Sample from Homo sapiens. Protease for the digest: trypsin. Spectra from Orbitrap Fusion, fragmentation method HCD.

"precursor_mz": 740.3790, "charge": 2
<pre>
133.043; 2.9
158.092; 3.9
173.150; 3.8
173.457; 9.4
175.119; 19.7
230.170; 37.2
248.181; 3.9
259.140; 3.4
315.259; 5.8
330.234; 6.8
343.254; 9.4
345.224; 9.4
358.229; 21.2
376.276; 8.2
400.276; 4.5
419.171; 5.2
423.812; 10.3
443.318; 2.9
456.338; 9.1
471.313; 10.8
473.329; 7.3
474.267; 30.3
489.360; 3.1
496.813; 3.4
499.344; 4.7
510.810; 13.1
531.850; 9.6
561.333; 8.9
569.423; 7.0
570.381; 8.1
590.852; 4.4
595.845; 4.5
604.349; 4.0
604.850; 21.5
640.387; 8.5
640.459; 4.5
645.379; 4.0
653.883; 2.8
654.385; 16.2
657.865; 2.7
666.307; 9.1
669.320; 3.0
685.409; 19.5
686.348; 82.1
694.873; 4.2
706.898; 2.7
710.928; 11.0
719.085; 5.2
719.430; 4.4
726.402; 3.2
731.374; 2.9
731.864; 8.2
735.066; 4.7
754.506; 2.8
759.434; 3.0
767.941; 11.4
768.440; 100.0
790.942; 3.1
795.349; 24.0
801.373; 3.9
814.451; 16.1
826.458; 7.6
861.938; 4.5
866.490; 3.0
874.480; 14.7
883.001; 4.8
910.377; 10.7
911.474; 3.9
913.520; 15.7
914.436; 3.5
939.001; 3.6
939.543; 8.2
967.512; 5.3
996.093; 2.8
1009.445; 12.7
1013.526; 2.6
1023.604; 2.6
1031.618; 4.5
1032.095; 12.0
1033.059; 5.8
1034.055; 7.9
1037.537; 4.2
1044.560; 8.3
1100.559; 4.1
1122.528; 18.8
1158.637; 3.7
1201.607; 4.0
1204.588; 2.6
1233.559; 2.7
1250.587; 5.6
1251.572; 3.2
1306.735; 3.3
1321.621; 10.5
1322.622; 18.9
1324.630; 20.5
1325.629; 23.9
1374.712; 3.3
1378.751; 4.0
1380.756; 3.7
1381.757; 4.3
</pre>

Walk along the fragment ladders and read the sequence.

The precursor, m/z 740.3790 with charge state 2+, has neutral mass 1478.743 Da.

y ladder as read from the C-terminus, with water plus a proton (19.018) as the base:
y1 175.119: +156.101 = R
y? 666.307: +491.188 = a gap that this step does not resolve
y? 795.349: +129.042 = E
y? 910.377: +115.028 = D
y? 1009.445: +99.068 = V
y? 1122.528: +113.083 = L/I
From: last y ion; to: whole peptide (MH+); difference: 357.22 = Q with the terminal +229.16

Reading the b ions from the N-terminus, with a proton (1.007) as the start:
b1 358.229: +357.222 = Q with the terminal +229.16
b2 471.313: +113.084 = L/I
b3 570.381: +99.068 = V
b4 685.409: +115.028 = D
b5 814.451: +129.042 = E
b6 913.520: +99.069 = V
b7 1044.560: +131.040 = M
b8 1204.588: +160.028 = C(+57.02)
Delta mass, final b ion to full peptide (MH+ minus water): 257.15 = possibly R + T (order not shown)

b 1204.588 plus y 175.119 differs from the neutral mass plus two protons by 101.05 = T

The peptide that matches is (+229.16)-QLVDEVMC(+57.02)TR, with a calculated mass of 1478.742 Da. Caveat: nothing in these steps tells L from I.

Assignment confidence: almost certain
Matched peaks: immonium C(cam) at 133.043; y1-NH3 at 158.092; y1 at 175.119; whole tag at 230.170; y2-NH3 at 259.140; a1 at 330.234; b1 at 358.229; y3-NH3 at 419.171; a2 at 443.318; b2 at 471.313; b3 at 570.381; y5 at 666.307; b4 at 685.409; parent-H2O++ at 731.374; parent-NH3++ at 731.864; y6 at 795.349; b5 at 814.451; y7 at 910.377; b6 at 913.520; y8 at 1009.445; b7 at 1044.560; y9 at 1122.528; b8 at 1204.588